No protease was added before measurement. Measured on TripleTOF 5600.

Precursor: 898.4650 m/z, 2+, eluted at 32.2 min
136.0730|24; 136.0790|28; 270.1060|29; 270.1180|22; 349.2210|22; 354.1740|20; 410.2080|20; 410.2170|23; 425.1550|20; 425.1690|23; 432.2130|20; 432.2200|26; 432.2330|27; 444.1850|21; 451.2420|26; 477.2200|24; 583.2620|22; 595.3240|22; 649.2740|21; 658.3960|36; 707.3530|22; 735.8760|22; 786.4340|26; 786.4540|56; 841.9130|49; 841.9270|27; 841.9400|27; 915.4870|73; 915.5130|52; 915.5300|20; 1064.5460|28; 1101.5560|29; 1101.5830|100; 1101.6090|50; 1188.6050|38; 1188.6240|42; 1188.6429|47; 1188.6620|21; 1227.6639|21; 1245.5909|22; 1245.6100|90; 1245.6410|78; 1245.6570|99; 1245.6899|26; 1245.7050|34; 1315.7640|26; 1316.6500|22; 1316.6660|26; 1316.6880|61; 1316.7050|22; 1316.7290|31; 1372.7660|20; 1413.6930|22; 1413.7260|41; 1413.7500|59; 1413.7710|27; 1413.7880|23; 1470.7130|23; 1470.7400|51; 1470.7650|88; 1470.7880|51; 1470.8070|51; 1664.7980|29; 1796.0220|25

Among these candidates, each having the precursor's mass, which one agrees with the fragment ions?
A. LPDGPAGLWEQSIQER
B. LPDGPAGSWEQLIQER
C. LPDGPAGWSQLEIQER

Answer: B
b and y ions that find a matching peak: 9 for A, 13 for B and 10 for C.

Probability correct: 0.99
Fragment assignments:
  1245.6100 y10
  915.4870 y7
  786.4540 y6
  1470.7400 y13
  841.9130 y15++
  1413.7260 y12
  1188.6050 y9
  658.3960 y5
  1664.7980 y15-H2O
  1101.5560 y8
  270.1060 internal PDG
  432.2200 y3
  1316.6660 y11
  735.8760 y13++
  707.3530 y12++
  444.1850 internal WEQ